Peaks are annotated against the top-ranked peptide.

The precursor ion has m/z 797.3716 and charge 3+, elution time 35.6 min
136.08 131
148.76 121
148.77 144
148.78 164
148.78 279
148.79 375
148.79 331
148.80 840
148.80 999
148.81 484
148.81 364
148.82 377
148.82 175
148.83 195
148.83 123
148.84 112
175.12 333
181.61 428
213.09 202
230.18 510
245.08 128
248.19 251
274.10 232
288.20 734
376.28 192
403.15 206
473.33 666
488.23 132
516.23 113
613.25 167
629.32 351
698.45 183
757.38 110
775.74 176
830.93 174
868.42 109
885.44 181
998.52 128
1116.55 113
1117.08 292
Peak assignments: 175.12 y1, 288.20 y2, 629.32 y5, 757.38 y6, 885.44 y7, 998.52 y8, 274.10 b3, 403.15 b4, 516.23 b5, 868.42 y7-NH3, 488.23 a5, 613.25 internal PDVGED, 136.08 imm Y
Top candidate: TGDEIPDVGEDYTLQQPEDIR, 90%
Monoisotopic mass: 2389.0921 Da; Share of listed intensity explained: 26%; Protein match: Uncharacterized protein YdhS (ydhS, P77148)

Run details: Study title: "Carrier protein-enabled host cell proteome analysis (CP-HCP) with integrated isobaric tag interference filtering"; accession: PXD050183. Source species: Escherichia coli. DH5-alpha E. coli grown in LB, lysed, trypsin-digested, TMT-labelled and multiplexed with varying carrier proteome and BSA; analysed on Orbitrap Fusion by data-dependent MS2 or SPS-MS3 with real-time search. Sample details: strain: DH5-alpha; material: cell lysate digest; medium: LB broth. The protein sample was treated with trypsin for digestion. Spectra were acquired by HCD fragmentation; the instrument was Orbitrap Fusion.